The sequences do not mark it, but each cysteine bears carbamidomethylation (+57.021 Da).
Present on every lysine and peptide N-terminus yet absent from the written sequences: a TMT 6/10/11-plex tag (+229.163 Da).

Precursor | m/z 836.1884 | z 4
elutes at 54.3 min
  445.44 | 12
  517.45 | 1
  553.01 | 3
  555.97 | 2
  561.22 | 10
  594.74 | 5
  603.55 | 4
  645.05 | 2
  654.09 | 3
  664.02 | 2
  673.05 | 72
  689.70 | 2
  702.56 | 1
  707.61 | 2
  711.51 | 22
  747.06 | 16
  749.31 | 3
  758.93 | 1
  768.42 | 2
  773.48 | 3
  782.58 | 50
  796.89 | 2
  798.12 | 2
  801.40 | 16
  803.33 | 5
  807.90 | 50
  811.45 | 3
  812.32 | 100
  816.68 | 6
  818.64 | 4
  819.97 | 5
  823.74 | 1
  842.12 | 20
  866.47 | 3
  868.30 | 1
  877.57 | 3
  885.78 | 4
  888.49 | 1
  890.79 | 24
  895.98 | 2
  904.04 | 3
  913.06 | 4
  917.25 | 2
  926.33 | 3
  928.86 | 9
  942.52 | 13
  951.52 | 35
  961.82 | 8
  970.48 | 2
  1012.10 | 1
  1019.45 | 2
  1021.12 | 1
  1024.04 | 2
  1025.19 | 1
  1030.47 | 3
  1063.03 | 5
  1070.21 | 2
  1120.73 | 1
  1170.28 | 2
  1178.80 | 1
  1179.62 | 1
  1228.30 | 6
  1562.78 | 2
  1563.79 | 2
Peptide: KEGDGSATTDAAPATS[+79.9663]PKAEEPSK - 0.75 or KEGDGSATTDAAPAT[+79.9663]SPKAEEPSK - 0.10
The site of the modification is ambiguous.
Measured neutral mass: 3340.724 Da
Annotated peaks, assuming the first:
  773.48 b3+
  801.40 y5-NH3+
  842.12 y11++ or b19+++
  890.79 y12++
  926.33 y13++
  961.82 y14++
  1562.78 b12+

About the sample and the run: Sampled organism(s): Mus musculus. Cleavage enzyme: trypsin. Spectra were acquired by CID fragmentation. Fragment masses are of low resolution, good to about 0.5 m/z.